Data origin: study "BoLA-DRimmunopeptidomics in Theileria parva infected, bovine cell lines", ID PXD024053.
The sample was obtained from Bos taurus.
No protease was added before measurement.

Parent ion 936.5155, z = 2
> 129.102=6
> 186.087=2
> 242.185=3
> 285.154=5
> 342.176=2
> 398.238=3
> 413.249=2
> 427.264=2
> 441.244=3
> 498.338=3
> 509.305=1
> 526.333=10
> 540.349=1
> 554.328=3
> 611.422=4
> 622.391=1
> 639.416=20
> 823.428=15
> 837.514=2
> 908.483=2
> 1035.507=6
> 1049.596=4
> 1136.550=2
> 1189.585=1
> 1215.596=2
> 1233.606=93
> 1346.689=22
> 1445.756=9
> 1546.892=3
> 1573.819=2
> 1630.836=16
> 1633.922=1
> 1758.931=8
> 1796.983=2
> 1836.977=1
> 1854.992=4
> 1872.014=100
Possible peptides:
#1 IKGQVIPTPDIRIDSYG	very strong
PTMs: none; Theoretical neutral mass: 1871.0153 Da; Error: +0.6 ppm; Share of listed intensity explained: 93%; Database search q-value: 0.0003; Protein: Sortilin-related receptor (SORL1, A0AAA9TD06); Species: Bos taurus; Stretches of unproven order: P9-D10, I11-D14
Ion assignments:
p 1872.01
y11 1233.61
y12 1346.69
b6 639.42
y15 1630.84
y7 823.43
b5 526.33
y13 1445.76
y16 1758.93
y9 1035.51
internal GQV 285.15
a6 611.42
b10 1049.60
internal GQVI 398.24
b2 242.19
b14 1546.89
a5 498.34
y11-H2O 1215.60
y10 1136.55
b4 427.26
internal GQ 186.09
b8 837.51
internal KGQV 413.25
b16 1796.98
y14 1573.82
b5-NH3 509.31
b6-NH3 622.39
b15 1633.92